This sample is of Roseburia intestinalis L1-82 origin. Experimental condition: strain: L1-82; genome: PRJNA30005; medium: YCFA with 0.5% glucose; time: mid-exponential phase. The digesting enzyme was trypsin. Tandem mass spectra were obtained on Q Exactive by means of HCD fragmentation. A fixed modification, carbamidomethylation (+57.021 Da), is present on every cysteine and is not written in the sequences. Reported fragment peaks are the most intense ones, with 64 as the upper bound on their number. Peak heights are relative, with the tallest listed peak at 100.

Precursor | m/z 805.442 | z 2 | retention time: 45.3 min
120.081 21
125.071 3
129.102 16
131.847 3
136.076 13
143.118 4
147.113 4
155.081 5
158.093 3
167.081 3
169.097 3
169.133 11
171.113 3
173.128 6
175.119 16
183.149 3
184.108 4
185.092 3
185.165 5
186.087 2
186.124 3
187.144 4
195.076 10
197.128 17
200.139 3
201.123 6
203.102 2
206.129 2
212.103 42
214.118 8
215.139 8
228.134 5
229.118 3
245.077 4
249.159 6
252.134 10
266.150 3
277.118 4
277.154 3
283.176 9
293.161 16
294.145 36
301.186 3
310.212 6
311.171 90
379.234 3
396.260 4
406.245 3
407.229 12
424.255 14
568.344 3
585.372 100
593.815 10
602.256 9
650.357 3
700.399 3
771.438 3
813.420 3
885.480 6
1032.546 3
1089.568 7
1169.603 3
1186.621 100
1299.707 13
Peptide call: NPVLPGFNADPSIIR (near certain, 99%)
PTMs: none | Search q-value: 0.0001 | Organism: Roseburia intestinalis
Labelled peaks: imm(F) = 120.081, int. PG = 155.081, y1-17 = 158.093, int. PS-18 = 167.081, int. PV-28 = 169.133, int. SI-28 = 173.128, y1 = 175.119, a2 = 184.108, int. PS = 185.092, int. NA = 186.087, b2-17 = 195.076, int. PV = 197.128, int. SI = 201.123, b2 = 212.103, a3 = 283.176, b3-18 = 293.161, b3-17 = 294.145, int. PVL = 310.212, b3 = 311.171, a4 = 396.260, b4-18 = 406.245, b4-17 = 407.229, b4 = 424.255, y5-17 = 568.344, y5 = 585.372, y11^2 = 593.815, int. PGFNAD = 602.256, y12^2 = 650.357, y6 = 700.399, y7 = 771.438, y8 = 885.480, y9 = 1032.546, y10 = 1089.568, y11-17 = 1169.603, y11 = 1186.621, y12 = 1299.707